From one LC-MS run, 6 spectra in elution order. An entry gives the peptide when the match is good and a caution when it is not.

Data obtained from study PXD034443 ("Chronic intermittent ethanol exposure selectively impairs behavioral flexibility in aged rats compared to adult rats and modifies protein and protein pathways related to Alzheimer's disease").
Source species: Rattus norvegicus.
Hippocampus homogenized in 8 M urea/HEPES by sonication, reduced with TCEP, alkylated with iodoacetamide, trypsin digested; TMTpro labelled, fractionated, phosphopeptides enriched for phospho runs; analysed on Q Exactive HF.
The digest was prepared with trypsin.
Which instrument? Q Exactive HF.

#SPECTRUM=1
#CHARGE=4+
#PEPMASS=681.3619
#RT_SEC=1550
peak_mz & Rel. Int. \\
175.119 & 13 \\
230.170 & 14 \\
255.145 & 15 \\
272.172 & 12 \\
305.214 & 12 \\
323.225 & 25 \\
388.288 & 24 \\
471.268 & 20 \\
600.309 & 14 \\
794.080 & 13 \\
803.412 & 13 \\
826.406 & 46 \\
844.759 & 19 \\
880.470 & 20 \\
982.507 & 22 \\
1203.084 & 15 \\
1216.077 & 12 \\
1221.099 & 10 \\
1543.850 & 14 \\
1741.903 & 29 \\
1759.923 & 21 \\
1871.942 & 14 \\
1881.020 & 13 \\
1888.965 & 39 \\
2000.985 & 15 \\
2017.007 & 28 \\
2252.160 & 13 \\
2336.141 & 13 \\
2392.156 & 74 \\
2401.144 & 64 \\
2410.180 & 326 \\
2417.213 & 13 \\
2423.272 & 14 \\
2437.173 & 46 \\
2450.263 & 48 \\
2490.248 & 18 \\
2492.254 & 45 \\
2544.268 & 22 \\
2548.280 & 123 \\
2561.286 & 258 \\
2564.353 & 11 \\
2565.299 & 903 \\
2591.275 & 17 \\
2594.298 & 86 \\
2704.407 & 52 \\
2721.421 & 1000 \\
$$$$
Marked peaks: [(175.119, "y(1) +R"), (272.172, "y(2) +P"), (471.268, "y(4) +QA"), (600.309, "y(5) +E"), (826.406, "y(7) +PE"), (982.507, "y(8) +R"), (1543.850, "y(10) +K(tmtpro)E"), (1759.923, "y(12) +SE"), (880.470, "y(12)++"), (1888.965, "y(13) +E"), (2564.353, "y(16) +NK(tmtpro)E"), (2252.160, "b(14)"), (794.080, "b(15)+++ +Q"), (255.145, "y(2)-NH3"), (1741.903, "y(12)-H2O"), (1871.942, "y(13)-NH3"), (2000.985, "y(14)-NH3"), (305.214, "cleaved tag")]
Peptide: SANK(tmtpro)EESEK(tmtpro)ERPEEQAPR - 90%

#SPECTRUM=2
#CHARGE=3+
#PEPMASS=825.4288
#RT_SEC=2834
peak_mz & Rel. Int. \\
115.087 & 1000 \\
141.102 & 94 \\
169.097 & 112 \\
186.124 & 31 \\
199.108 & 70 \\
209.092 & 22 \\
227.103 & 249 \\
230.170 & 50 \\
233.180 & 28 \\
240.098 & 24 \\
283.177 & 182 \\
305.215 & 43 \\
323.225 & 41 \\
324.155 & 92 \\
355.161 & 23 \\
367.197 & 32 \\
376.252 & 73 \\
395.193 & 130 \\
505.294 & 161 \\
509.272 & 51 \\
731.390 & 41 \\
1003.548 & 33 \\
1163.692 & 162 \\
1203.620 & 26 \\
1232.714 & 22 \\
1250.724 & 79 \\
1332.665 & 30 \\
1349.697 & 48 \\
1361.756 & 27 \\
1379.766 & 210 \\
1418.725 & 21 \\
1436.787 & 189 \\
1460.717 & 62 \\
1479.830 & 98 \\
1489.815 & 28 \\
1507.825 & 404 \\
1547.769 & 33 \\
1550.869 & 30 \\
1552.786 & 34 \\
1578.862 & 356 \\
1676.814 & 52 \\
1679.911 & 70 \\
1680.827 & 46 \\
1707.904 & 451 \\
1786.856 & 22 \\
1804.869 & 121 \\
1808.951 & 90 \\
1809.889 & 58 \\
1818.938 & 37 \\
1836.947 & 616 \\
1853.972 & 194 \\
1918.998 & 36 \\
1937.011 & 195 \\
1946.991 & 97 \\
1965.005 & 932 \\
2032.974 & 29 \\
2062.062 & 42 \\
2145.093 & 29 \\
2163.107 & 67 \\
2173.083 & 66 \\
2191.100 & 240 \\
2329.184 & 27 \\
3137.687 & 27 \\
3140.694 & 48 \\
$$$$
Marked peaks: [(376.252, "b(1) +(tmtpro)-A"), (505.294, "b(2) +E"), (731.390, "b(4) +PE"), (1163.692, "b(5) +K(tmtpro)"), (1250.724, "b(6) +S"), (1379.766, "b(7) +E"), (1436.787, "b(8) +G"), (1507.825, "b(9) +A"), (1578.862, "b(10) +A"), (1707.904, "b(11) +E"), (1836.947, "b(12) +E"), (1965.005, "b(13) +Q"), (2062.062, "b(14) +P"), (2191.100, "b(15) +E"), (169.097, "y(2)-H2O"), (395.193, "y(4)-H2O"), (1232.714, "b(6)-H2O"), (1361.756, "b(7)-H2O"), (1489.815, "b(9)-H2O"), (1818.938, "b(12)-H2O"), (1946.991, "b(13)-H2O"), (2173.083, "b(15)-H2O"), (1479.830, "a(9)"), (1550.869, "a(10)"), (1679.911, "a(11)"), (1808.951, "a(12)"), (1937.011, "a(13)"), (2163.107, "a(15)"), (199.108, "internal EP-CO"), (209.092, "internal EP-H2O"), (227.103, "internal EP"), (324.155, "internal PEP"), (355.161, "internal EQP"), (305.215, "cleaved tag")]
Peptide: (tmtpro)-AEPEK(tmtpro)SEGAAEEQPEPAP - 90%

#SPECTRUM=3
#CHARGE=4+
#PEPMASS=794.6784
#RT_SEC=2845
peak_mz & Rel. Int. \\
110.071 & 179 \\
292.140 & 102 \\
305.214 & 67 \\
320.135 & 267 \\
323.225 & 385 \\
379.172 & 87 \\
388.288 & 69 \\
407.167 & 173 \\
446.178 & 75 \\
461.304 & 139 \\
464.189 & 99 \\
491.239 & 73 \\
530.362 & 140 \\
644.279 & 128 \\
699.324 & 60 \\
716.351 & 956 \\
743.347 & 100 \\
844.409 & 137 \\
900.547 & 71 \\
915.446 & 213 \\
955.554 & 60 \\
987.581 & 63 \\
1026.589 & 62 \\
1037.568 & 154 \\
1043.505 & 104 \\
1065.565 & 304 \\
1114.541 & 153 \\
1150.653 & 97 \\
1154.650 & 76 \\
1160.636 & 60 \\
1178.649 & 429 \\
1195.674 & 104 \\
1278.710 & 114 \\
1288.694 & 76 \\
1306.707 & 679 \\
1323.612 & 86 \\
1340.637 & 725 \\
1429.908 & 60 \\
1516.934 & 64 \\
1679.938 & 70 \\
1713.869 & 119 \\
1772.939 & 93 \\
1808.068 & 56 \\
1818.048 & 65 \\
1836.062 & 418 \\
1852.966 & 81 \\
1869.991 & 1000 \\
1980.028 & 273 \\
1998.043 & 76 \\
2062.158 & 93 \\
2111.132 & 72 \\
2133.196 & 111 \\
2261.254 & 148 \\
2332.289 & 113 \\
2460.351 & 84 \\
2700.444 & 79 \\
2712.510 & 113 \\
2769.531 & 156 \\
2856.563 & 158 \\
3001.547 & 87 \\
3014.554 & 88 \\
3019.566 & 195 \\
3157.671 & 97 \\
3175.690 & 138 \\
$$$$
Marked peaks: [(491.239, "y(4)"), (716.351, "y(6) +PQ"), (844.409, "y(7) +Q"), (915.446, "y(8) +A"), (1043.505, "y(9) +Q"), (1114.541, "y(10) +A"), (1340.637, "y(12) +PE"), (1772.939, "y(13) +K(tmtpro)"), (1869.991, "y(14) +P"), (1998.043, "y(15) +Q"), (2111.132, "y(16) +L"), (1065.565, "b(8)"), (1178.649, "b(9) +L"), (1306.707, "b(10) +Q"), (1836.062, "b(12) +PK(tmtpro)"), (2062.158, "b(14) +PE"), (2133.196, "b(15) +A"), (2261.254, "b(16) +Q"), (2332.289, "b(17) +A"), (2460.351, "b(18) +Q"), (699.324, "y(6)-NH3"), (1323.612, "y(12)-NH3"), (1852.966, "y(14)-NH3"), (1980.028, "y(15)-H2O"), (1160.636, "b(9)-H2O"), (1288.694, "b(10)-H2O"), (1818.048, "b(12)-H2O"), (1037.568, "a(8)"), (1150.653, "a(9)"), (1278.710, "a(10)"), (1808.068, "a(12)"), (3175.690, "parent"), (379.172, "internal HSGP"), (530.362, "internal PK(tmtpro)"), (955.554, "internal PK(tmtpro)PEAQ"), (110.071, "imm. H"), (305.214, "cleaved tag")]
Peptide: (tmtpro)-Q(-nh3)AHSGPTVLQPK(tmtpro)PEAQAQPQMQGR - 65%

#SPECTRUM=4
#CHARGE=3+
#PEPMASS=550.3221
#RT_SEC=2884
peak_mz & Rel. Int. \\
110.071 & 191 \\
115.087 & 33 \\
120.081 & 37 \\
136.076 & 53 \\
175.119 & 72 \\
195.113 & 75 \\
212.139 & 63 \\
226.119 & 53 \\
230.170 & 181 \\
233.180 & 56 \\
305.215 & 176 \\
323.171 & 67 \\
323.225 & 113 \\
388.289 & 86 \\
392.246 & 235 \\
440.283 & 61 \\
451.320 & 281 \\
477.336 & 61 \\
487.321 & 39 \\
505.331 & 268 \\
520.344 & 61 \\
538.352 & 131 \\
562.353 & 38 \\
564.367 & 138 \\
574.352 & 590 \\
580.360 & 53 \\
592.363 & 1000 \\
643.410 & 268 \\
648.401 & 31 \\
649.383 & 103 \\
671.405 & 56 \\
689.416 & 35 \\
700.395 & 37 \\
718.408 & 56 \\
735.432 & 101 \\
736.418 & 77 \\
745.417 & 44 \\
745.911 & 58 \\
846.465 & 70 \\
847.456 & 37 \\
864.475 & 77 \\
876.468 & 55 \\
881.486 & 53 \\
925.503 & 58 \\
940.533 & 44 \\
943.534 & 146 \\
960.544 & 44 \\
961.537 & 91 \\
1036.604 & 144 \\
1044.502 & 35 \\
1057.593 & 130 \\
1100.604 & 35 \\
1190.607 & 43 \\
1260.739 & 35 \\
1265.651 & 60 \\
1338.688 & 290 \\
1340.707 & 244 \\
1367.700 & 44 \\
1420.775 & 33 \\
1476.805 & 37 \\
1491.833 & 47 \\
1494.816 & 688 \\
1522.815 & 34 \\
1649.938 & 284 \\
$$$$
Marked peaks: [(451.320, "y(1) +K(tmtpro)"), (538.352, "y(2) +S"), (735.432, "y(4) +S(-h2o)Q"), (960.544, "y(6) +PQ"), (1057.593, "y(7) +P"), (392.246, "b(1) +(tmtpro)-S"), (505.331, "b(2) +L"), (592.363, "b(3) +S"), (689.416, "b(4) +P"), (520.344, "y(2)-H2O"), (648.401, "y(3)-H2O"), (649.383, "y(3)-NH3"), (718.408, "y(4)-NH3"), (846.465, "y(5)-NH3"), (487.321, "b(2)-H2O"), (574.352, "b(3)-H2O"), (671.405, "b(4)-H2O"), (477.336, "a(2)"), (564.367, "a(3)"), (195.113, "internal PP"), (226.119, "internal PQ"), (323.171, "internal PPQ"), (305.215, "cleaved tag")]
Peptide: (tmtpro)-SLSPPQS(-h2o)QSK(tmtpro) - 90%

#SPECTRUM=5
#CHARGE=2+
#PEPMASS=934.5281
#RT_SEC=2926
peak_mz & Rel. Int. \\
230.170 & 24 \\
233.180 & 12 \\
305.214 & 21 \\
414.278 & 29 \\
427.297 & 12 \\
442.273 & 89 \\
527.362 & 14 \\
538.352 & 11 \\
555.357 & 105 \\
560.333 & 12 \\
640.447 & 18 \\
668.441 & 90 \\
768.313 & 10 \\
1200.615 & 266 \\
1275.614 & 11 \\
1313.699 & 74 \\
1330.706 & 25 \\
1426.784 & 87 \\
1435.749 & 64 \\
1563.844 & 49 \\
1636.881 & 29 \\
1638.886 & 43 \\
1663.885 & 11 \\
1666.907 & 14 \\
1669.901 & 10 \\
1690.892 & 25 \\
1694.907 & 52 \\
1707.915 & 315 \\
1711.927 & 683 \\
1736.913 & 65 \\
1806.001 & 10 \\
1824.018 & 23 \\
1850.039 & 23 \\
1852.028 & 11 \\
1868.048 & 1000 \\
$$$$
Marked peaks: [(538.352, "y(2) +SK(tmtpro)"), (1200.615, "y(9)"), (1313.699, "y(10) +I"), (1426.784, "y(11) +L"), (442.273, "b(1) +(tmtpro)-H"), (555.357, "b(2) +L"), (668.441, "b(3) +I"), (1330.706, "b(10)"), (414.278, "a(1)"), (527.362, "a(2)"), (640.447, "a(3)"), (1868.048, "parent"), (305.214, "cleaved tag")]
Peptide: (tmtpro)-HLIPAANTGESK(tmtpro) with a sodium ion in place of a proton (+21.982 Da); the site is not settled - 40%

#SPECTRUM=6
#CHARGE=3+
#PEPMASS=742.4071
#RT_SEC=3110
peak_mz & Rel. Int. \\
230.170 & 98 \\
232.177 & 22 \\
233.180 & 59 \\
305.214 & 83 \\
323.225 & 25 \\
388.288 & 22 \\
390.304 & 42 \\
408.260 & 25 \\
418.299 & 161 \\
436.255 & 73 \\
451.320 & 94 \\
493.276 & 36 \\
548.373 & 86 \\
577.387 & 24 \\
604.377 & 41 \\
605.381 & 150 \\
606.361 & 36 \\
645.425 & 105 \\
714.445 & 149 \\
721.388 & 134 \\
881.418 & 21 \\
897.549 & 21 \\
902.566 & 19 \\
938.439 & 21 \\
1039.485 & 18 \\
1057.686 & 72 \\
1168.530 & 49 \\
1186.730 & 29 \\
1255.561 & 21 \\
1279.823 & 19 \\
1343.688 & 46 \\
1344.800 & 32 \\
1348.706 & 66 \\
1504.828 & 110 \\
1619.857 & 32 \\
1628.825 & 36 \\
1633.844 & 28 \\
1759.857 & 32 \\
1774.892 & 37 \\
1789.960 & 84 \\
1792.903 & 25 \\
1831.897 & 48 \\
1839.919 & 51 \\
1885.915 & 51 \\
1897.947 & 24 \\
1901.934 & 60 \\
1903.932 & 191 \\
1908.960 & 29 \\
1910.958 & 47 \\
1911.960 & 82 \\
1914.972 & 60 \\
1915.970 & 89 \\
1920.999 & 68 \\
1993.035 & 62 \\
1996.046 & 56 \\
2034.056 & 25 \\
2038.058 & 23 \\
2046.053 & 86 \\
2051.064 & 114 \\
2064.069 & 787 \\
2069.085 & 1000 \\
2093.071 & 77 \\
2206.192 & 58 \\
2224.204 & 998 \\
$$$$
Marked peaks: [(451.320, "y(1) +K(tmtpro)"), (1057.686, "y(4) +SSK(tmtpro)"), (1186.730, "y(5) +E"), (1344.800, "y(7) +GT"), (1504.828, "y(8) +C(cam)"), (1619.857, "y(9) +D"), (1789.960, "y(11) +GL"), (436.255, "b(1) +(tmtpro)-M"), (493.276, "b(2) +G"), (606.361, "b(3) +L"), (721.388, "b(4) +D"), (881.418, "b(5) +C(cam)"), (938.439, "b(6) +G"), (1039.485, "b(7) +T"), (1168.530, "b(8) +E"), (1255.561, "b(9) +S"), (1774.892, "b(11) +SK(tmtpro)"), (408.260, "a(1)"), (305.214, "cleaved tag")]
Peptide: (tmtpro)-MGLDC(cam)GTESSK(tmtpro)K(tmtpro) - 90%